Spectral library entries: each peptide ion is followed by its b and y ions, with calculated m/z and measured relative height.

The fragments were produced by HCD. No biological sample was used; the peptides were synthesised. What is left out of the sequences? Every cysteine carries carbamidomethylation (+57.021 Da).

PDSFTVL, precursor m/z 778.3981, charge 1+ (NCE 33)
213.087 55 b2
231.170 7 y2
300.119 100 b3
447.187 31 b4
548.235 38 b5
647.304 13 b6

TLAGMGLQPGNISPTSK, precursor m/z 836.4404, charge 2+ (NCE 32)
147.113 3 y1
215.139 21 b2
234.145 7 y2
286.176 4 b3
335.193 3 y3
343.198 7 b4
402.217 6 y8^2+
432.245 38 y4
450.743 1 y9^2+
474.238 3 b5
519.277 28 y5
531.260 4 b6
632.361 5 y6
644.344 4 b7
746.404 3 y7
772.402 5 b8
803.426 5 y8
900.479 100 y9
1028.537 8 y10
1141.621 5 y11
1198.643 17 y12
1329.683 3 y13
1386.705 5 y14
1457.742 5 y15

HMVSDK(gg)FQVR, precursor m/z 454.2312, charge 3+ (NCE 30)
175.119 26 y1
269.107 41 b2
274.187 29 y2
275.161 4 y4^2+
368.175 15 b3
396.230 7 y5^2+
402.246 63 y3
406.690 5 b6^2+
455.207 8 b4
549.314 100 y4
570.234 26 b5
791.452 2 y5
812.372 5 b6
993.511 3 y7

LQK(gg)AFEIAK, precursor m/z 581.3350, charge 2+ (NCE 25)
147.113 13 y1
218.150 19 y2
242.150 48 b2
331.234 11 y3
416.222 1 b6^2+
460.277 9 y4
460.764 16 y7^2+
472.764 2 b7^2+
484.288 28 b3
524.793 38 y8^2+
555.325 8 b4
607.345 17 y5
678.382 50 y6
702.393 5 b5
831.436 9 b6
920.520 100 y7
944.520 10 b7
1015.557 9 b8
1048.579 4 y8

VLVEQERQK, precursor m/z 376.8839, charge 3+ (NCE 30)
147.113 11 y1
213.160 37 b2
275.171 2 y2
344.690 12 y5^2+
409.212 39 y6^2+
431.272 17 y3
458.746 100 y7^2+
515.288 40 y8^2+
560.315 24 y4
688.374 71 y5
817.416 99 y6
916.485 12 y7

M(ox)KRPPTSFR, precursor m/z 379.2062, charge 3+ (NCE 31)
175.119 58 y1
304.164 10 y5^2+
322.187 16 y2
352.690 32 y6^2+
409.219 63 y3
430.741 100 y7^2+
432.239 9 b3
494.788 76 y8^2+
510.267 41 y4
607.320 32 y5
704.373 46 y6

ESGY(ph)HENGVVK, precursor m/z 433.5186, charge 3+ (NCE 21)
147.113 9 y1
217.082 1 b2
246.181 10 y2
345.250 3 y3
391.711 4 y7^2+
402.271 15 y4
513.226 14 y8^2+
516.314 4 y5
541.737 100 y9^2+
585.253 20 y10^2+
645.357 3 y6

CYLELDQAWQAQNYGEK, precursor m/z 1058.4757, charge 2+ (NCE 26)
324.101 79 b2
333.177 45 y3
437.185 70 b3
566.228 74 b4
610.283 30 y5
679.312 31 b5
738.342 39 y6
794.339 12 b6
809.379 76 y7
922.398 13 b7
937.437 61 y8
993.435 36 b8
1123.517 100 y9
1194.554 49 y10
1322.612 16 y11
1437.639 29 y12
1550.723 15 y13
1679.766 11 y14

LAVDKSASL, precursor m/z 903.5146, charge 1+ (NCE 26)
185.128 12 b2
284.197 6 b3
399.224 37 b4
505.298 33 y5
527.319 53 b5
614.351 68 b6
620.325 38 y6
685.388 100 b7
719.393 22 y7
772.420 85 b8
790.430 12 y8